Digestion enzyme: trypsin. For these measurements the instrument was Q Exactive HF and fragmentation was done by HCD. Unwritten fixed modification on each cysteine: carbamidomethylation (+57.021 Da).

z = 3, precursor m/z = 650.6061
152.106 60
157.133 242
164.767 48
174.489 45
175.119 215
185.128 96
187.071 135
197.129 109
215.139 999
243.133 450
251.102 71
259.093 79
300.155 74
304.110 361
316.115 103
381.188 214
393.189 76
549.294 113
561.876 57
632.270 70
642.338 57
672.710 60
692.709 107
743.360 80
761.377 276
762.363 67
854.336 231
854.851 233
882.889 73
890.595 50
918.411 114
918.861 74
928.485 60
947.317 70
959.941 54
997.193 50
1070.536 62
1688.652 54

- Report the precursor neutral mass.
  By the relation M = (m/z − 1.00728) × 3, M is 1948.796 Da.

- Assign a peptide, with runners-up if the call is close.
  LEGEEEEEEDPDRSMR 99%

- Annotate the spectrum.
  - 175.119: y1
- 393.189: y3
- 549.294: y4
- 761.377: y6
- 381.188: y6^2
- 632.270: y10^2
- 854.336: y14^2
- 918.861: y15^2
- 243.133: b2
- 300.155: b3
- 743.360: y6-H2O
- 215.139: a2
- 187.071: internal EG
- 259.093: internal EE
- 316.115: internal EGE

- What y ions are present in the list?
  y1, y3, y4, y6, y10, y14 and y15.

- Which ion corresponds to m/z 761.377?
  The identity of the m/z 761.377 peak is y6: the last 6 residues (PDRSMR), charge 1+.